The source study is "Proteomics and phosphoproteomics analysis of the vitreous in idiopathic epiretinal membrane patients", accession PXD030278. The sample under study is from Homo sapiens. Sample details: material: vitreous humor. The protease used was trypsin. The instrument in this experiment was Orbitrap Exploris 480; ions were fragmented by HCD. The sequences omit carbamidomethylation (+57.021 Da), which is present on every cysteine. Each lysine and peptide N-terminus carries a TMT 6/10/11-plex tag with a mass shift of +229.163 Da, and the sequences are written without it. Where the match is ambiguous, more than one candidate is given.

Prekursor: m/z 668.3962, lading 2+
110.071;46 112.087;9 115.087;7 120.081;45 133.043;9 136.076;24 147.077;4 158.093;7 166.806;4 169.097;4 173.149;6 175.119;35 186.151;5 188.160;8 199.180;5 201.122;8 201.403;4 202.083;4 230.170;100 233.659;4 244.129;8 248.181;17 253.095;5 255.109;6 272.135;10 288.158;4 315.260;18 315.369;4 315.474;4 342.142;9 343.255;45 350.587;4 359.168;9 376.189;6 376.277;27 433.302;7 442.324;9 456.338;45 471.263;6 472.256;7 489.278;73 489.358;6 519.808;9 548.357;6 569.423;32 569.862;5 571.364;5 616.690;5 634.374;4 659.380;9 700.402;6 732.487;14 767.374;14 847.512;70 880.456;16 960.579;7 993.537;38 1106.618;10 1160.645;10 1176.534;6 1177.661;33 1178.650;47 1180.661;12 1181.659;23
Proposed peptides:
#1 LLIYEVSNR (confident)
Modified residues: only the fixed ones; Chemical formula: C58[13C]4H103N14[15N]O17; Matched intensity: 41%; Backbone bonds with an ion: 6 of 8; Measured neutral mass: 1334.778 Da
Fragment matches: 175.119 = y1; 376.189 = y3; 767.374 = y6; 880.456 = y7; 993.537 = y8; 343.255 = b1; 456.338 = b2; 569.423 = b3; 732.487 = b4; 158.093 = y1-NH3; 272.135 = y2-NH3; 359.168 = y3-NH3; 315.260 = a1; 659.380 = parent-H2O 2+; 112.087 = imm. R-NH3; 136.076 = imm. Y; 230.170 = tag ion